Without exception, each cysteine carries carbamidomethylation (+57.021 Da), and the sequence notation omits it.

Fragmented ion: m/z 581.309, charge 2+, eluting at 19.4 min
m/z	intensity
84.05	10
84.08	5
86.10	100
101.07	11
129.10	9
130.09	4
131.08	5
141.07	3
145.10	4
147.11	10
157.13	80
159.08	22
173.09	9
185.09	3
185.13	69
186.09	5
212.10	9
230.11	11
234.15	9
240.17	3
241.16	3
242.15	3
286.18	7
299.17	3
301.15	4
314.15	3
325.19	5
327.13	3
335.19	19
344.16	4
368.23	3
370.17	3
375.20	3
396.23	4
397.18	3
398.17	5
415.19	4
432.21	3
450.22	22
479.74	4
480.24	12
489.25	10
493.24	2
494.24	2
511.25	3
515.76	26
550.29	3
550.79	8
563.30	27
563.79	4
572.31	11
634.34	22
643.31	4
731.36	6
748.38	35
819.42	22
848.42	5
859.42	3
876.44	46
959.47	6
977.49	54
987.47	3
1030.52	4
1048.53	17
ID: LATGANALDTSK, 0.99
Mods: none | Chemical formula: C48H84N14O19 | Theoretical neutral mass: 1160.6037 Da | Explained intensity: 89% | Taxon: Photorhabdus laumondii
Peak labels:
- 86.10: imm. L/I
- 157.13: a2
- 185.13: b2
- 977.49: y10
- 876.44: y9
- 748.38: y7
- 563.30: y5
- 515.76: y11-H2O(2+)
- 819.42: y8
- 159.08: int. TG
- 634.34: y6
- 450.22: y4
- 335.19: y3
- 1048.53: y11
- 480.24: y10-H2O(2+)
- 572.31: prec-H2O(2+)
- 230.11: int. ATG
- 147.11: y1
- 489.25: y10(2+)
- 129.10: y1-H2O
- 212.10: int. ATG-H2O
- 173.09: int. AT
- 234.15: y2
- 286.18: b3
- 959.47: y10-H2O
- 731.36: y7-NH3
- 325.19: b4-H2O
- 131.08: int. TG-CO
- 186.09: int. AN
- 84.08: imm. K-NH3
- 1030.52: y11-H2O
- 301.15: int. ATGA
- 130.09: y1-NH3
- 344.16: int. TGAN
- 396.23: b5-H2O
- 145.10: int. AT-CO
- 511.25: b6-NH3
- 314.15: int. GANA
- 141.07: int. TG-H2O
- 859.42: y9-NH3
- 432.21: y4-H2O
- 299.17: int. NAL

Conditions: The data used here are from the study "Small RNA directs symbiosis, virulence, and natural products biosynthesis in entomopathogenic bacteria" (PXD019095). The sample material stems from Photorhabdus laumondii. Protease used: trypsin. MS instrument: Q Exactive.